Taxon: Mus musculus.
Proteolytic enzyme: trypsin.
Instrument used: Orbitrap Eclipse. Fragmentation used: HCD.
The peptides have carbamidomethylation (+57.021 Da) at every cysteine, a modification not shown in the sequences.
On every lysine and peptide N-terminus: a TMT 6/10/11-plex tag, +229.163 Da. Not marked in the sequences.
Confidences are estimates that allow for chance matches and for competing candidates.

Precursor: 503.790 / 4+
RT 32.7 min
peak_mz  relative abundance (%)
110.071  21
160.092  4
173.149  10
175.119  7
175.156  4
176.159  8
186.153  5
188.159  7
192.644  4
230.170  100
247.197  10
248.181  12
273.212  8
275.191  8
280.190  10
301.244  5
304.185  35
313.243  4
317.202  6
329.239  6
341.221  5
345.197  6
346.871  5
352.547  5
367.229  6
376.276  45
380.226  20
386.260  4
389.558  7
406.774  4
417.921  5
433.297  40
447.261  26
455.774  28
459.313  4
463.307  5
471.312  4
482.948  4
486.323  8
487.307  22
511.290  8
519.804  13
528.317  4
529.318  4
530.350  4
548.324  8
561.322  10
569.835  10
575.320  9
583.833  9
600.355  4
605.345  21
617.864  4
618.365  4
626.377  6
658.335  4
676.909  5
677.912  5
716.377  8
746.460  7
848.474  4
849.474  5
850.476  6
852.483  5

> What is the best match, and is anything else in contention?
  VGRRPDQQLQGDGK 99%

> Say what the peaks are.
230.170: intact tag
301.244: a1
304.185: b6³⁺
329.239: b1
341.221: b4-NH3²⁺
346.871: b7³⁺
376.276: y1
386.260: b2
389.558: b8³⁺
433.297: y2
447.261: b6-NH3²⁺
455.774: b6²⁺
511.290: b7-NH3²⁺
519.804: b7²⁺
548.324: y3
575.320: b8-NH3²⁺
583.833: b8²⁺
605.345: y4
716.377: y5-NH3

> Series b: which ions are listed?
b1, b2, b6, b7 and b8.

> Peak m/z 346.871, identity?
m/z 346.871 is assigned as b7³⁺, that is, the first 7 residues (VGRRPDQ), charge 3+.

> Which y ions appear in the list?
y1, y2, y3 and y4.

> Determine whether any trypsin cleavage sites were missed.
Yes: after R3 (1 in all).